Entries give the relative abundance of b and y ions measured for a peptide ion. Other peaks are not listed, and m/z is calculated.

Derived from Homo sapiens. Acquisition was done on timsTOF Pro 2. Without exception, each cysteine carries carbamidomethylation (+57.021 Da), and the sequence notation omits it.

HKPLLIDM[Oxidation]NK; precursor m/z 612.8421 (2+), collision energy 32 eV
266.161 (59%) <b2+>
523.218 (41%) <y4+>
749.386 (67%) <y6+>
817.493 (44%) <b7+>
959.523 (100%) <y8+>
1087.618 (58%) <y9+>

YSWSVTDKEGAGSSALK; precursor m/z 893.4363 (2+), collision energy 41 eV
418.266 (8%) <y4+>
724.330 (56%) <b6+>
819.421 (20%) <y9+>
947.516 (46%) <y10+>
1062.543 (46%) <y11+>
1163.590 (100%) <y12+>

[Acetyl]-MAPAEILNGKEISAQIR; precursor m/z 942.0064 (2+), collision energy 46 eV
288.203 (64%) <y2+>
342.148 (86%) <b3+>
413.185 (56%) <b4+>
487.299 (72%) <y4+>
542.228 (60%) <b5+>
574.331 (100%) <y5+>
687.415 (16%) <y6+>
816.457 (61%) <y7+>
1001.574 (24%) <y9+>
1115.617 (24%) <y10+>
1228.701 (65%) <y11+>

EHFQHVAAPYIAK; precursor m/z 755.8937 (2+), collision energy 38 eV
414.177 (35%) <b3+>
494.297 (33%) <y4+>
542.236 (67%) <b4+>
591.350 (100%) <y5+>
679.295 (52%) <b5+>
733.424 (26%) <y7+>
778.363 (52%) <b6+>
832.493 (37%) <y8+>
849.400 (5%) <b7+>
920.437 (36%) <b8+>
969.552 (74%) <y9+>
1097.610 (67%) <y10+>
1180.553 (48%) <b10+>
1293.637 (4%) <b11+>

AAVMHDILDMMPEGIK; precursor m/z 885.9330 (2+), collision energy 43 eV
242.150 (48%) <b3+>
317.218 (79%) <y3+>
510.249 (89%) <b5+>
543.314 (91%) <y5+>
625.276 (100%) <b6+>
674.354 (36%) <y6+>
738.360 (61%) <b7+>
805.395 (43%) <y7+>
851.444 (74%) <b8+>
1033.506 (41%) <y9+>
1097.512 (47%) <b10+>
1228.552 (51%) <b11+>
1261.617 (26%) <y11+>
1398.676 (65%) <y12+>
1454.648 (79%) <b13+>
1624.753 (45%) <b15+>

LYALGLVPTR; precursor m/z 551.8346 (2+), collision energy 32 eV
276.167 (44%) <y2+>
277.155 (20%) <b2+>
348.192 (71%) <b3+>
373.219 (65%) <y3+>
472.288 (54%) <y4+>
585.372 (42%) <y5+>
631.381 (23%) <b6+>
642.393 (57%) <y6+>
755.477 (53%) <y7+>
826.515 (100%) <y8+>
827.503 (34%) <b8+>
989.578 (52%) <y9+>

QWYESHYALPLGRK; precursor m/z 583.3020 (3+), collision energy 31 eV
285.690 (60%) <y5++>
377.750 (71%) <y7++>
473.319 (51%) <y4+>
570.372 (100%) <y5+>
571.327 (61%) <y10++>
635.849 (79%) <y11++>
683.456 (35%) <y6+>
717.380 (65%) <y12++>
754.493 (46%) <y7+>
831.342 (41%) <b6+>
917.557 (48%) <y8+>
1054.616 (29%) <y9+>
1065.443 (38%) <b8+>

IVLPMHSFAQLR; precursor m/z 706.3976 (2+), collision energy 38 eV
416.262 (7%) <y3+>
487.299 (37%) <y4+>
634.367 (81%) <y5+>
721.399 (87%) <y6+>
858.458 (100%) <y7+>
989.499 (62%) <y8+>
996.534 (39%) <b9+>
1086.551 (56%) <y9+>
1199.635 (12%) <y10+>

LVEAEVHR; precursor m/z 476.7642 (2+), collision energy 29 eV
213.160 (84%) <b2+>
342.202 (93%) <b3+>
540.289 (45%) <y4+>
611.326 (55%) <y5+>
740.369 (100%) <y6+>
839.437 (73%) <y7+>

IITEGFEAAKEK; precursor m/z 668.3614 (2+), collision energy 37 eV
276.155 (68%) <y2+>
404.250 (92%) <y3+>
475.287 (59%) <y4+>
546.325 (55%) <y5+>
661.356 (100%) <b6+>
675.367 (75%) <y6+>
790.398 (75%) <b7+>
822.436 (53%) <y7+>
861.435 (34%) <b8+>
879.457 (89%) <y8+>
1008.500 (44%) <y9+>
1060.567 (47%) <b10+>
1109.547 (59%) <y10+>
1222.631 (65%) <y11+>

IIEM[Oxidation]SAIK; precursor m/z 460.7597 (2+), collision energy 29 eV
565.301 (21%) <y5+>
590.285 (22%) <b5+>
661.323 (14%) <b6+>
694.344 (100%) <y6+>
807.428 (32%) <y7+>